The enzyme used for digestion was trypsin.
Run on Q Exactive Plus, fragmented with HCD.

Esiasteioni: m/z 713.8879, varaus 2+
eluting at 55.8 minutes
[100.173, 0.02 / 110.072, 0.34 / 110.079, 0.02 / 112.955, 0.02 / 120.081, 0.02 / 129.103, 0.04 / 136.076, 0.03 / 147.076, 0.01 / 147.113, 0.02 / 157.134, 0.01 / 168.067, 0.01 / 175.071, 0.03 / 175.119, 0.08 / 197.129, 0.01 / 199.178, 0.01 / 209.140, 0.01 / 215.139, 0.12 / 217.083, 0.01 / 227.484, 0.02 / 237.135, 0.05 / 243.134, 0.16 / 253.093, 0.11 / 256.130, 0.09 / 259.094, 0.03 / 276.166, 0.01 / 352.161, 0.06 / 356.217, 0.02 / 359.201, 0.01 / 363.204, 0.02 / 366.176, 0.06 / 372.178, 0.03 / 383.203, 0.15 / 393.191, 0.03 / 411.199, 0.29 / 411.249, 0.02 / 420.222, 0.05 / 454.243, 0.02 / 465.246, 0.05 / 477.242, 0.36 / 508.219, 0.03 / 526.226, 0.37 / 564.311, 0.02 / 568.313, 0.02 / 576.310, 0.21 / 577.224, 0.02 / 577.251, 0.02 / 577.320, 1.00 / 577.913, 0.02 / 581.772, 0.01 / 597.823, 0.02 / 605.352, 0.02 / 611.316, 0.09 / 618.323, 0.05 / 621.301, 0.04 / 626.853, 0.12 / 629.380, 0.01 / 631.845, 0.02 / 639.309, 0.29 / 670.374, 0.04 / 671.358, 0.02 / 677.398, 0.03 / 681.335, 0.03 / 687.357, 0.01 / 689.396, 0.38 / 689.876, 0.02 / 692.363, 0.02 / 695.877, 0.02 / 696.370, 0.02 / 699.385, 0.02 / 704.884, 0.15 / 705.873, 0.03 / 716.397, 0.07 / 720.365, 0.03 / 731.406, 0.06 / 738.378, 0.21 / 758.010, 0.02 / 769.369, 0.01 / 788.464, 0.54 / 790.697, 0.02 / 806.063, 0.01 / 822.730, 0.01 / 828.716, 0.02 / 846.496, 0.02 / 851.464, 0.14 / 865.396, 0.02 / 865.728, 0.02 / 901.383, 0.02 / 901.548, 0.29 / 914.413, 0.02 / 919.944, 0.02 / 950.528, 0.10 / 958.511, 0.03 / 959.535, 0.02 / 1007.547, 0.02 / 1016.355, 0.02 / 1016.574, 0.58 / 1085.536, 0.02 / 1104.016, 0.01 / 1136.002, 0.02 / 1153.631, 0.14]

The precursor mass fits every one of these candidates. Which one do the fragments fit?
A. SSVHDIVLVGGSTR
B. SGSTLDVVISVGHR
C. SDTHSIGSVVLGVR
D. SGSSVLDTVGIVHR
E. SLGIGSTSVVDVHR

The answer is A. Number of matched b and y ions: 21 for A, 2 for B, 2 for C, 3 for D and 3 for E.

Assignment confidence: high, 99%
Fragment ions: 175.119: y1 | 276.166: y2 | 420.222: y4 | 477.242: y5 | 576.310: y6 | 689.396: y7 | 788.464: y8 | 901.548: y9 | 1016.574: y10 | 1153.631: y11 | 577.320: y11++ | 626.853: y12++ | 670.374: y13++ | 175.071: b2 | 411.199: b4 | 526.226: b5 | 639.309: b6 | 738.378: b7 | 851.464: b8 | 950.528: b9 | 1007.547: b10 | 568.313: y11-H2O++ | 256.130: b3-H2O | 393.191: b4-H2O | 508.219: b5-H2O | 621.301: b6-H2O | 720.365: b7-H2O | 147.076: a2 | 383.203: a4 | 611.316: a6 | 704.884: prec-H2O++ | 209.140: VH-CO internal | 237.135: VH internal | 253.093: HD internal | 352.161: VHD internal | 366.176: HDI internal | 465.246: VHDI internal | 110.072: immonium H